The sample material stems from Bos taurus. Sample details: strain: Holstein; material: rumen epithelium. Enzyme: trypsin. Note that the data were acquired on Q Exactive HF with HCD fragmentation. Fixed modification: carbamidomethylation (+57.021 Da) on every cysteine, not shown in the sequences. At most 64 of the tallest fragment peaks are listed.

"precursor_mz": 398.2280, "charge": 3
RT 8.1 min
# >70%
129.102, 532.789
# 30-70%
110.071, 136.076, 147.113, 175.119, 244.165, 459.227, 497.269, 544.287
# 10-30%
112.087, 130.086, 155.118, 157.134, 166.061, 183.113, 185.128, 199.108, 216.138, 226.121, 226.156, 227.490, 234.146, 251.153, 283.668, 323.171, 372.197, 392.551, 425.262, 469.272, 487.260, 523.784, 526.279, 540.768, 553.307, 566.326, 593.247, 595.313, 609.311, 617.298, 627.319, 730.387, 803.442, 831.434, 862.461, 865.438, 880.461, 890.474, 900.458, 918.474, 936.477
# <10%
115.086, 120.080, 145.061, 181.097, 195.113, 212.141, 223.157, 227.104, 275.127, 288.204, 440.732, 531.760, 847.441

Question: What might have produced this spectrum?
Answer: KALERPYTSK
Est. probability: 99%
Also possible: -

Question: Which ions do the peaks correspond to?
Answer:
112.087	imm R-NH3
129.102	y1-H2O
130.086	y1-NH3
136.076	imm Y
147.113	y1
183.113	b2-NH3
216.138	y2-H2O
234.146	y2
392.551	p-NH3+++
440.732	y7++
497.269	y8++
523.784	b9++
532.789	y9++
595.313	y5
880.461	y7

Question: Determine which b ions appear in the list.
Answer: b9.

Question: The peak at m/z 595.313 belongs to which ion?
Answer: Identity of m/z 595.313: y5 - the last 5 residues (PYTSK), charge 1+.